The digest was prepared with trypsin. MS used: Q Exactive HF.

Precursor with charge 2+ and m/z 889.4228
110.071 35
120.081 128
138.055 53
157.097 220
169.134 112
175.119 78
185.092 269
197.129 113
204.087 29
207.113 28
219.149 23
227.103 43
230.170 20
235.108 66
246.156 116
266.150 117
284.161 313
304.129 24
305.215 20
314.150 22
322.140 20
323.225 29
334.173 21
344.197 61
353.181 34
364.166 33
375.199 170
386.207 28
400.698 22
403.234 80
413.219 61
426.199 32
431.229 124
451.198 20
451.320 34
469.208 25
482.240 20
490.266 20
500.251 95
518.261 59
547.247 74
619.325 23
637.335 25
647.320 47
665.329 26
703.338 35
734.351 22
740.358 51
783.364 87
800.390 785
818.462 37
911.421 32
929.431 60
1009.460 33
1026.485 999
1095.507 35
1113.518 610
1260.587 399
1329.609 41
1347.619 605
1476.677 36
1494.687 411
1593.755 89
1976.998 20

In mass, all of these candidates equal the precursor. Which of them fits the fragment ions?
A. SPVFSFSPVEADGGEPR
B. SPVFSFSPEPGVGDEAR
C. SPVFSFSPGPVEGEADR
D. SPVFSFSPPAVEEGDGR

Which one? B, SPVFSFSPEPGVGDEAR. Matches among the b and y ions: 13 for A, 19 for B, 14 for C and 13 for D.

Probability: 99%
Peak identities: immonium F at 120.081, a2 at 157.097, internal PV-CO at 169.134, y1 at 175.119, b2 at 185.092, internal PV at 197.129, internal FS-CO at 207.113, internal PE at 227.103, internal FS at 235.108, y2 at 246.156, b3-H2O at 266.150, b3 at 284.161, internal SFS-H2O at 304.129, internal SFS at 322.140, internal PVF at 344.197, y3 at 375.199, y8++ at 400.698, a4 at 403.234, b4-H2O at 413.219, internal PGVGD at 426.199, b4 at 431.229, internal FSFS at 469.208, a5 at 490.266, b5-H2O at 500.251, b5 at 518.261, y5 at 547.247, a6 at 637.335, b6-H2O at 647.320, b6 at 665.329, y7 at 703.338, b7-H2O at 734.351, y8-NH3 at 783.364, y8 at 800.390, y9-H2O at 911.421, y9 at 929.431, y10-NH3 at 1009.460, y10 at 1026.485, y11-H2O at 1095.507, y11 at 1113.518, y12 at 1260.587, y13-H2O at 1329.609, y13 at 1347.619, y14-H2O at 1476.677, y14 at 1494.687, y15 at 1593.755